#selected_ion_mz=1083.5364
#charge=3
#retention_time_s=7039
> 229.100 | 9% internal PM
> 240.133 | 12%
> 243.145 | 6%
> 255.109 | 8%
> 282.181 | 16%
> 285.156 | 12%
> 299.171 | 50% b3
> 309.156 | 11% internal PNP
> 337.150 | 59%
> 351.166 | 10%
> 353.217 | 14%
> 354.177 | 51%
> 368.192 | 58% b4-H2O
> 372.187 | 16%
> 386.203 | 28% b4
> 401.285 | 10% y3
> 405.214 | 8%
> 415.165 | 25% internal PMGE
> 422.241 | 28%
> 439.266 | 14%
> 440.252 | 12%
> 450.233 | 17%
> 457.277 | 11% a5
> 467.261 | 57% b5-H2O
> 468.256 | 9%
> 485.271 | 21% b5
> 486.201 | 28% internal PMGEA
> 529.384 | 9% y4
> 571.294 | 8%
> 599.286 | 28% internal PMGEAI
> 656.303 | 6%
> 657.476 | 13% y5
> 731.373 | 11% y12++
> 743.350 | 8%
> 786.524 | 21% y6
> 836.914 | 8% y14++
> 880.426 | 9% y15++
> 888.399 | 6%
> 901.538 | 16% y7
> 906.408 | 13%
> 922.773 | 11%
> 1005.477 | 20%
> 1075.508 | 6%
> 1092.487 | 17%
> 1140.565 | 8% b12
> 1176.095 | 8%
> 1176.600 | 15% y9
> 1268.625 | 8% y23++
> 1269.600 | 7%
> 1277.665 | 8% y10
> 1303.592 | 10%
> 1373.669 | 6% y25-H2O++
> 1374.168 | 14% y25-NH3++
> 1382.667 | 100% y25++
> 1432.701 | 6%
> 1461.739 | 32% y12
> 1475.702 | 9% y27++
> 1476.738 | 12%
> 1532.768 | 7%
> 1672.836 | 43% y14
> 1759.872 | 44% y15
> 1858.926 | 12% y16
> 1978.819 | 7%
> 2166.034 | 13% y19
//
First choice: GQISVPMGEAIGSYVSPNPSTC[Carbamidomethyl]DDEKKLIR
Est. probability: 99%
Competing matches: nothing close
Modifications: carbamidomethylation on C22; Calculated mass: 3247.5853 Da; Explained intensity: 62%; From protein: Uncharacterized protein (LtaPh_2214500, A0A640KHV4); Precursor neutral mass: 3247.587 Da; Residues the ladder does not order: G1-I3, P6-M7, G8-I11, S13-Y14, P17-N18, P19-S20, C22-D23, L28-R30

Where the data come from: Organisms in this study: Leishmania tarentolae and Trypanosoma cruzi cruzi. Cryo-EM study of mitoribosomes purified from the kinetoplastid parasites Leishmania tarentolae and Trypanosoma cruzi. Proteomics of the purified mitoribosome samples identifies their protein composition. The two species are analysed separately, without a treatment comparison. The proteins were cleaved with trypsin. Which instrument and fragmentation? Q Exactive and HCD.